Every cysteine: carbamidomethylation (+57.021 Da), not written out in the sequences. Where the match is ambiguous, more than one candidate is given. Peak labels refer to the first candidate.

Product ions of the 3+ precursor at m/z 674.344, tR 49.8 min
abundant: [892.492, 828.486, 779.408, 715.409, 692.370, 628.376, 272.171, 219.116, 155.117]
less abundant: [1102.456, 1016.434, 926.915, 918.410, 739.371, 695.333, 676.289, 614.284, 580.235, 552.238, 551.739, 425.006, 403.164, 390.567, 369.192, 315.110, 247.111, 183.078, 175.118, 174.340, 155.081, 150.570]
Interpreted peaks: 779.41 y7+ | 715.41 y7-CH4SO+ | 628.38 y6-CH4SO+ | 892.49 y8+ | 692.37 y6+ | 828.49 y8-CH4SO+ | 175.12 y1+ | 1016.43 b10+ | 403.16 int PSAM(ox) | 614.28 b6+
Plausible peptides: {"GKDQANPSAM(ox)ILSGSM(ox)LLR": "high"}
Chemical formula: C83H145N25O29S2
Matched intensity: 44%
Backbone bonds with an ion: 6 of 18
Protein match: Isocitrate dehydrogenase [NAD] subunit 1, mitochondrial (ASPBRDRAFT_129332, A0A1L9UGJ5)
Protein positions: 317-335

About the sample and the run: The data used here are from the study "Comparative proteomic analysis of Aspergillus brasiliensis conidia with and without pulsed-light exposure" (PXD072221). The sample derives from Aspergillus brasiliensis CBS 101740. Experimental condition: strain: CBS 101740; material: conidia; treatment: pulsed light; dose: 1.24 J/cm2. Digestion: trypsin. Note that the instrument was Q Exactive HF.